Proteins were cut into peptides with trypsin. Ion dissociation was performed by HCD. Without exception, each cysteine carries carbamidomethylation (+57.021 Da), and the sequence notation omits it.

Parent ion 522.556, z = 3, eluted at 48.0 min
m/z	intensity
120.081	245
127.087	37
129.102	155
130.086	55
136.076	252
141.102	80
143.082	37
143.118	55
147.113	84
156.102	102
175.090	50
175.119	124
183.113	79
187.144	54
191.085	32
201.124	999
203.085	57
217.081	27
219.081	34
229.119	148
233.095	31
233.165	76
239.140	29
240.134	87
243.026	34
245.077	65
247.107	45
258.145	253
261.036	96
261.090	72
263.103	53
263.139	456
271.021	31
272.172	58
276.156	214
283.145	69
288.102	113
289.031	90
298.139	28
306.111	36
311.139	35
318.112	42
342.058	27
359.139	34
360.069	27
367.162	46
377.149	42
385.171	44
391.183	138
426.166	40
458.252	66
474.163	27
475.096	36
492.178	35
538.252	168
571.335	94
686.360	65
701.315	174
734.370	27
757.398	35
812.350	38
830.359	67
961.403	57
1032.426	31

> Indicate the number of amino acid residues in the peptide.
13 residues in total.

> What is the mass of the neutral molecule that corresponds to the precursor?
That works out to 1564.646 Da: (m/z − 1.00728) × 3.

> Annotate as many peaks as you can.
147.113 is y1; 276.156 is y2; 391.183 is y3; 538.252 is y4; 701.315 is y5; 830.359 is y6; 961.403 is y7; 1032.426 is y8; 229.119 is b2; 129.102 is y1-H2O; 130.086 is y1-NH3; 258.145 is y2-H2O; 812.350 is y6-H2O; 298.139 is b3-H2O; 385.171 is b4-H2O; 201.124 is a2; 175.090 is internal MA-CO; 191.085 is internal SM-CO; 203.085 is internal MA; 217.081 is internal DE-CO; 219.081 is internal SM; 233.095 is internal ME-CO; 245.077 is internal DE; 261.090 is internal ME; 263.103 is internal FD; 283.145 is internal YF-CO; 288.102 is internal SSM-H2O; 306.111 is internal SSM; 311.139 is internal YF; 377.149 is internal SSMA; 426.166 is internal YFD; 120.081 is imm. F; 136.076 is imm. Y

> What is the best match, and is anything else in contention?
DISSMAMEYFDEK
Conf.: almost certain, 99%

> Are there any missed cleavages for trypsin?
There are none.

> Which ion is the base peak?
Ion: a2. m/z: 201.124. Corresponds to the first 2 residues (DI), charge 1+, minus CO.